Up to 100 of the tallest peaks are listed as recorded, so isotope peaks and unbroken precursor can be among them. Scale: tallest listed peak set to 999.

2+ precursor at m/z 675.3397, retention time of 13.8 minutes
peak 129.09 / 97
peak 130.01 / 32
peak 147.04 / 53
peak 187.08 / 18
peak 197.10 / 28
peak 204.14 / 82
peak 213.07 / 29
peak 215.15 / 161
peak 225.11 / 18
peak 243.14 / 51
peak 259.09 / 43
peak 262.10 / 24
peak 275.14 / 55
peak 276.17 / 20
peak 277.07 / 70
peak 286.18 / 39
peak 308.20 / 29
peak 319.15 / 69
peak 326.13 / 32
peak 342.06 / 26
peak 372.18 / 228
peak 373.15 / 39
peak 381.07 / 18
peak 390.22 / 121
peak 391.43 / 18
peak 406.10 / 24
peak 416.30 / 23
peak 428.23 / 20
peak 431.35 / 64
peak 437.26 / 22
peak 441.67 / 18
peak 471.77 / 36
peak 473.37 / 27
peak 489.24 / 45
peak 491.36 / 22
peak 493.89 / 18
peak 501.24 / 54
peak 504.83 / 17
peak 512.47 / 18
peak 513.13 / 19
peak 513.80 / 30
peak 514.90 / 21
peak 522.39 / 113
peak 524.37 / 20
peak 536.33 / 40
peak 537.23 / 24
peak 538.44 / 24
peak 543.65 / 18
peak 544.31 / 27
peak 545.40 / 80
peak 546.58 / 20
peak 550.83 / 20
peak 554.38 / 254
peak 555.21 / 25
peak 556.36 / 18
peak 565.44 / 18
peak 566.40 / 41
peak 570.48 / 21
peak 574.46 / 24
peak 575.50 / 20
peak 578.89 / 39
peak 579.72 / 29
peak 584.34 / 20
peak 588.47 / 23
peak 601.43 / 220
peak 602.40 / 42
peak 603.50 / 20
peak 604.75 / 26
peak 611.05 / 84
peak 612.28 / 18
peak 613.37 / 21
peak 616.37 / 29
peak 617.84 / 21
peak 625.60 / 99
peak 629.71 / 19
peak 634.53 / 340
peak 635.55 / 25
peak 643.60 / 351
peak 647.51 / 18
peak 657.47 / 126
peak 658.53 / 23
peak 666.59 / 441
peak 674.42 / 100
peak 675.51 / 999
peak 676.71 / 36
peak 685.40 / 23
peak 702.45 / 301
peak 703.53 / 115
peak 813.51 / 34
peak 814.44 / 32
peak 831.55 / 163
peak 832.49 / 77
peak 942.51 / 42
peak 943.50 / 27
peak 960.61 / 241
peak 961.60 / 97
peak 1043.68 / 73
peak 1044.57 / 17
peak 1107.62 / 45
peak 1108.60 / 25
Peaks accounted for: 147.04 = y1, 204.14 = y2, 275.14 = y3, 431.35 = y4, 544.31 = y5, 601.43 = y6, 702.45 = y7, 831.55 = y8, 416.30 = y8^2, 960.61 = y9, 1107.62 = y10, 554.38 = y10^2, 611.05 = y11^2, 243.14 = b2, 390.22 = b3, 685.40 = y7-NH3, 813.51 = y8-H2O, 942.51 = y9-H2O, 471.77 = y9-H2O^2, 225.11 = b2-H2O, 372.18 = b3-H2O, 501.24 = b4-H2O, 215.15 = a2, 666.59 = parent-H2O^2, 373.15 = b3-H2O iso1, 602.40 = y6 iso1, 703.53 = y7 iso1, 832.49 = y8 iso1, 961.60 = y9 iso1, 1108.60 = y10 iso1
Sequences that fit:
- ELM[Oxidation]EETGLRAGK: 0.99
PTMs: oxidation on M3 | Formula: C55H96N16O21S | Bonds covered: 11 of 11 | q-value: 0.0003 | Taxon: Ruminiclostridium cellulolyticum | Measured neutral mass: 1348.665 Da | Order not shown by the fragments: none

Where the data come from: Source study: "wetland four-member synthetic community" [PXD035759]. Conditions of this sample: organism: Ruminiclostridium cellulolyticum + Desulfovibrio vulgaris + Methanospirillum hungatei + Methanosaeta concilii; strain: H10 + Hildenborough + JF-1 + GP6; material: cells (quad-culture cell pellet); medium: modified VM medium with 10 g/L cellulose. Proteins were cut into peptides with trypsin. Note that the data were acquired on LTQ Orbitrap Elite with HCD fragmentation. Low-resolution MS/MS; allow 0.5 m/z on fragment masses.